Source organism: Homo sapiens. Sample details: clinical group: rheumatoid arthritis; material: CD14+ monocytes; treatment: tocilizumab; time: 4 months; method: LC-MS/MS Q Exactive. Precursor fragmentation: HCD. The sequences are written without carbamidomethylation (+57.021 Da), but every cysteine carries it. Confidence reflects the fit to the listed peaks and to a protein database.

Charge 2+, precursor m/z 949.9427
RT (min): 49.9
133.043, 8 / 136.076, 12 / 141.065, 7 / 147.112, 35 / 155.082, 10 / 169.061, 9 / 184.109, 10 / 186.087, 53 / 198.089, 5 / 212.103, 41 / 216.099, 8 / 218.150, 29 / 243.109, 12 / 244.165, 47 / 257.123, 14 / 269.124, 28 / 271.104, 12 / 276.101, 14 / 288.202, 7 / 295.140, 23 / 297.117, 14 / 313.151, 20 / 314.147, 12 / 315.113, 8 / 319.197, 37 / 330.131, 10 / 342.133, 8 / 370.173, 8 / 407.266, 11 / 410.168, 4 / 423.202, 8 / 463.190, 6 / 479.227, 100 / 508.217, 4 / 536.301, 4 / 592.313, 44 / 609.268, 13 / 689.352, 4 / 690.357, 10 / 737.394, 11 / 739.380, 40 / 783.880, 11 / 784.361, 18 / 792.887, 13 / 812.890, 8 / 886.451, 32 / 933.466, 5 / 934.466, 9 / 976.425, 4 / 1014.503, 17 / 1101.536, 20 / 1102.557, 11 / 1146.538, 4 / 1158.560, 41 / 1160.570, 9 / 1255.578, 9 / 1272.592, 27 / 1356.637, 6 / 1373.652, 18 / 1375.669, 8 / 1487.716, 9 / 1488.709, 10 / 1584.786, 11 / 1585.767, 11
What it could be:
1. ANAGPNTNGSQFFICTAK picked at isotope +1	90%
Elemental formula: C81H124N24O27S
Theoretical neutral mass: 1896.8788 Da
Measured neutral mass: 1897.871 Da (M+1 peak)
Residues whose order the peaks leave open: A1-N2, P5-N6
Fragment assignments:
133.043: imm. C(cam)
147.112: y1
155.082: int. GP
169.061: b2-NH3
184.109: int. PN-CO
186.087: b2
198.089: int. NT-H2O
212.103: int. PN
216.099: int. NT
218.150: y2
243.109: int. NAG
257.123: b3
269.124: int. GPN
295.140: int. PNT-H2O
297.117: b4-NH3
313.151: int. PNT
314.147: b4
319.197: y3
370.173: int. GPNT
423.202: int. QFF
479.227: y4
508.217: b6-NH3
592.313: y5
609.268: b7-NH3
739.380: y6
783.880: y14-H2O++
784.361: y14-NH3++
886.451: y7
1014.503: y8
1101.536: y9
1158.560: y10
1255.578: y11-NH3
1272.592: y11
1356.637: y12-NH3
1373.652: y12